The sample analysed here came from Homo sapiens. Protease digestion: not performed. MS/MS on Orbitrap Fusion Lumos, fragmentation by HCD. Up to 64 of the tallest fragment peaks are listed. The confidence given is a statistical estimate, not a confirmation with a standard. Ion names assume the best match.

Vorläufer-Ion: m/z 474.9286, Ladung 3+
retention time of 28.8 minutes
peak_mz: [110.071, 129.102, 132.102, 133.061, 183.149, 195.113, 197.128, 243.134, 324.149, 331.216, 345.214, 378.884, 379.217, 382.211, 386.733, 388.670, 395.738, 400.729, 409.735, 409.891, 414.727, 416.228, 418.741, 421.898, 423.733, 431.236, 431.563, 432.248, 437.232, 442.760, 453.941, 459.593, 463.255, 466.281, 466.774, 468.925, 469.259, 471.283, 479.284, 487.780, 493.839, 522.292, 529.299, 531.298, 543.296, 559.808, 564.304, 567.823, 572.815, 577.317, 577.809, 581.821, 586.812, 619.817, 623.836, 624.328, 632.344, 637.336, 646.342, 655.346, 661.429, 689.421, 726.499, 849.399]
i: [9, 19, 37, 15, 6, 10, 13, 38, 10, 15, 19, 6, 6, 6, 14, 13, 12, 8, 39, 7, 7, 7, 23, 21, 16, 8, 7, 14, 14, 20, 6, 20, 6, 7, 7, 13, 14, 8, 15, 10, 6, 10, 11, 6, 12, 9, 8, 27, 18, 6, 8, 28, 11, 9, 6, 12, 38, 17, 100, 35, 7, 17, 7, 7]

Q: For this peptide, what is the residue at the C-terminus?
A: Leucine or isoleucine (L/I)

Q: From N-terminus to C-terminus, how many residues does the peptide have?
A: 11 amino acid residues.

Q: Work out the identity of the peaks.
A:
| m/z | ion |
|---|---|
| 132.102 | y1 |
| 243.134 | b2 |
| 382.211 | b3-NH3 |
| 414.727 | b6-H2O²⁺ |
| 423.733 | b6²⁺ |
| 468.925 | precursor-H2O³⁺ |
| 469.259 | precursor-H2O³⁺ isotope |
| 487.780 | b7²⁺ |
| 522.292 | b8-H2O²⁺ |
| 531.298 | b8²⁺ |
| 572.815 | b9-H2O²⁺ |
| 577.317 | y5 |
| 581.821 | b9²⁺ |
| 637.336 | b10-H2O²⁺ |
| 646.342 | b10²⁺ |

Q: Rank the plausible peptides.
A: EIRRYQKSTEL (99%)